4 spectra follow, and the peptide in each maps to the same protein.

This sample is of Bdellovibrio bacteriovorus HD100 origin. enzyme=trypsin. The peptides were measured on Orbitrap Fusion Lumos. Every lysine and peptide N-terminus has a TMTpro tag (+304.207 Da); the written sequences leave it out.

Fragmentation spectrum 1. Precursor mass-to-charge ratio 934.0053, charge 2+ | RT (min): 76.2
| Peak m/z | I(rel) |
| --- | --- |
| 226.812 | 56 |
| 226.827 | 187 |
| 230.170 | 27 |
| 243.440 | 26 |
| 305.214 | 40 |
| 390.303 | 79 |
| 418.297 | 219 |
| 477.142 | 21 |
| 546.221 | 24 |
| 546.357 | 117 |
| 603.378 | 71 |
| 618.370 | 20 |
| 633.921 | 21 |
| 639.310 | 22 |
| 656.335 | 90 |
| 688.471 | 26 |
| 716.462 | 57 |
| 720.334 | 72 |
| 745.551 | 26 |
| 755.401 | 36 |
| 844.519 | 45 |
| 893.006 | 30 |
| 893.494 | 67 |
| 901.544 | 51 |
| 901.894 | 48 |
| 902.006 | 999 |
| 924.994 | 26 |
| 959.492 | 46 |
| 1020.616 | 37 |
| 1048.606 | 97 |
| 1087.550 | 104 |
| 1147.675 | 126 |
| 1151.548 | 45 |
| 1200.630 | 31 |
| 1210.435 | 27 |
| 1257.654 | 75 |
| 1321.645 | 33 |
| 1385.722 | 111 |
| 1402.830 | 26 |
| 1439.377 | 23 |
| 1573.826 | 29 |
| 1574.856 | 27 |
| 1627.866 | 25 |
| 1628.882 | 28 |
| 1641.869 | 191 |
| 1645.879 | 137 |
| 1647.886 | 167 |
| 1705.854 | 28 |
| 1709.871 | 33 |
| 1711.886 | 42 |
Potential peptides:
* IQGLGAGFVPSVM(+15.99)DR, near certain, 99%
Ions assigned: 305.214 (tag ion), 390.303 (a1), 418.297 (b1), 546.221 (internal PSVM(+15.99)D), 546.357 (b2), 603.378 (b3), 656.335 (y6-CH4SO), 688.471 (a4), 716.462 (b4), 720.334 (y6), 755.401 (y7-CH4SO), 844.519 (b6), 901.544 (b7), 902.006 (p-CH4SO²⁺), 924.994 (p-H2O²⁺), 959.492 (y9-CH4SO), 1020.616 (a8), 1048.606 (b8), 1087.550 (y11-CH4SO), 1147.675 (b9), 1151.548 (y11), 1200.630 (y12-CH4SO), 1257.654 (y13-CH4SO), 1321.645 (y13), 1385.722 (y14-CH4SO)

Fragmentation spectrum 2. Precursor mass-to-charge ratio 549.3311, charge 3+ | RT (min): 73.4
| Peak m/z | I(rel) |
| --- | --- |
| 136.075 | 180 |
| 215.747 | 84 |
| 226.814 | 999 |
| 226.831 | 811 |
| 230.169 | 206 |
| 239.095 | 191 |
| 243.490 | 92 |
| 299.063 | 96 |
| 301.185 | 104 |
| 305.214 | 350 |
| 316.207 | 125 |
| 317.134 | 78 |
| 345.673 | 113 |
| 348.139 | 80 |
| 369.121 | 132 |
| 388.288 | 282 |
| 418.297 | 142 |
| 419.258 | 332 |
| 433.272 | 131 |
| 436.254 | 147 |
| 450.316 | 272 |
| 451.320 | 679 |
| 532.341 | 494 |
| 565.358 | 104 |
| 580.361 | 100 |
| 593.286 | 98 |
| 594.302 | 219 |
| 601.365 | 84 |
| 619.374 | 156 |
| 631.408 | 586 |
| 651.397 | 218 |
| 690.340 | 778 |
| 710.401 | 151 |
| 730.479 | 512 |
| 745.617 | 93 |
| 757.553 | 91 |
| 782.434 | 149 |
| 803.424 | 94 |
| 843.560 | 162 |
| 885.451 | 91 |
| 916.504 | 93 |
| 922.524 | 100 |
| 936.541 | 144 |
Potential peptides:
* NIVVIIPSTTER, near certain, 99%
Ions assigned: 305.214 (tag ion), 345.673 (y6²⁺), 419.258 (b1), 532.341 (b2), 593.286 (y5), 631.408 (b3), 690.340 (y6), 730.479 (b4), 803.424 (y7), 843.560 (b5), 916.504 (y8)

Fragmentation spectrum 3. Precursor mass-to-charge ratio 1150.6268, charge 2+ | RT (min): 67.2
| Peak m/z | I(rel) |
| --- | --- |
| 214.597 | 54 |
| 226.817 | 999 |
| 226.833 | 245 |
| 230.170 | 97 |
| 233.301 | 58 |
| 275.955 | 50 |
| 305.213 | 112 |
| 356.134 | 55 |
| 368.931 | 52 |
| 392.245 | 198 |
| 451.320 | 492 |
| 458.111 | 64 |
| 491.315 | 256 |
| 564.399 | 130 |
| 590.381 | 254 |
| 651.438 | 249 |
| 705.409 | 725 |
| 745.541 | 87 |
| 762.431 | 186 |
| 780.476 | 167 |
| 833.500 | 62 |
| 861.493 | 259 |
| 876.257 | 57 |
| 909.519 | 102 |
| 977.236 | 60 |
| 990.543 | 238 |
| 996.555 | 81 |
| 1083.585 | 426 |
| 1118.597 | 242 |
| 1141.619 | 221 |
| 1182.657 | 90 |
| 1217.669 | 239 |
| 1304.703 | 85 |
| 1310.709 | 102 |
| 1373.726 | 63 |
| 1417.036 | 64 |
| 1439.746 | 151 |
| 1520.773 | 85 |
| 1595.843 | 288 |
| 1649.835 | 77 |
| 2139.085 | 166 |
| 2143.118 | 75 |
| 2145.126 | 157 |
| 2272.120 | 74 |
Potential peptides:
* SVVDGVEQVSSEESIK, near certain, 99%
Ions assigned: 305.213 (tag ion), 392.245 (b1), 451.320 (y1), 491.315 (b2), 564.399 (y2), 590.381 (b3), 651.438 (y3), 705.409 (b4), 762.431 (b5), 780.476 (y4), 833.500 (a6), 861.493 (b6), 909.519 (y5), 990.543 (b7), 996.555 (y6), 1083.585 (y7), 1118.597 (b8), 1141.619 (p-H2O²⁺), 1182.657 (y8), 1217.669 (b9), 1304.703 (b10), 1310.709 (y9), 1373.726 (b11-H2O), 1439.746 (y10), 1520.773 (b12), 1595.843 (y12)

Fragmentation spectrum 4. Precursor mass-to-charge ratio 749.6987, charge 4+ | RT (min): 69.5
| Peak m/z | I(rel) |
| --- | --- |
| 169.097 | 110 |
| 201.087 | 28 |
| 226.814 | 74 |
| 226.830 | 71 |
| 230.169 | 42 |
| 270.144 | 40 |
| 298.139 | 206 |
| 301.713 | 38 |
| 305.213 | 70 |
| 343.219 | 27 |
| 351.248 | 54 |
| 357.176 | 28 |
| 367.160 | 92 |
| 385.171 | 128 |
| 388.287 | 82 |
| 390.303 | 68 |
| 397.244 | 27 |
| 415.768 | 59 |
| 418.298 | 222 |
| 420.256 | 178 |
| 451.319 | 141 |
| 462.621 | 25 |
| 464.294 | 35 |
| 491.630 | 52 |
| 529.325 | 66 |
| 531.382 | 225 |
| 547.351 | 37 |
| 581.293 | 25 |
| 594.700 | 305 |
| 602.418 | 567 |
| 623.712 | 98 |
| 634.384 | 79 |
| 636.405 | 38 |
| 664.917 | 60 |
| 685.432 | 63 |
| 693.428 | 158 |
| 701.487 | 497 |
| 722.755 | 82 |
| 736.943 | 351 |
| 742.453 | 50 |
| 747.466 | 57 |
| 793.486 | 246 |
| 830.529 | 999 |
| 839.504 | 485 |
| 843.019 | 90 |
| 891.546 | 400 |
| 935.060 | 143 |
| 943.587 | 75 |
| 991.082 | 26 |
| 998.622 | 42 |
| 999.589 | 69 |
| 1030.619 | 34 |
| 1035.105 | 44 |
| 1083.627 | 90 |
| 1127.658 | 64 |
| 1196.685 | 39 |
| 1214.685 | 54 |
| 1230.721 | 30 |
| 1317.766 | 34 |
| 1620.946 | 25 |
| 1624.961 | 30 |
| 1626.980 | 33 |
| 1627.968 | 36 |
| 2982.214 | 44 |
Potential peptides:
* IIAVEPAESPVLSGGKPGPHK, near certain, 99%
Ions assigned: 169.097 (internal PA), 201.087 (internal AE), 298.139 (internal EPA), 305.213 (tag ion), 343.219 (y3²⁺), 385.171 (internal PAES), 390.303 (a1), 397.244 (internal SPVL), 418.298 (b1), 420.256 (y5²⁺), 451.319 (y1), 462.621 (y8³⁺), 491.630 (y9³⁺), 529.325 (y10³⁺), 531.382 (b2), 547.351 (internal GGK), 581.293 (internal PAESPV), 594.700 (y12³⁺), 602.418 (b3), 623.712 (y13³⁺), 634.384 (internal SGGK), 636.405 (y6²⁺), 664.917 (y7²⁺), 685.432 (y3), 693.428 (y8²⁺), 701.487 (b4), 722.755 (y16³⁺), 736.943 (y9²⁺), 742.453 (y4), 793.486 (y10²⁺), 830.529 (b5), 839.504 (y5), 843.019 (y11²⁺), 891.546 (y12²⁺), 935.060 (y13²⁺), 998.622 (b7), 999.589 (y14²⁺), 1035.105 (y15²⁺), 1083.627 (y16²⁺), 1127.658 (b8), 1196.685 (b9-H2O), 1214.685 (b9)

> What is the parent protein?
cysteine synthase (Bd1710, Q6MMC6).

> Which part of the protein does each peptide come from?
IIAVEPAESPVLSGGKPGPHK (199-219), IQGLGAGFVPSVMDR (220-234), SVVDGVEQVSSEESIK (235-250), NIVVIIPSTTER (287-298).

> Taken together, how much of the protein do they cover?
Residue count: 64 covered of 329 total (19%).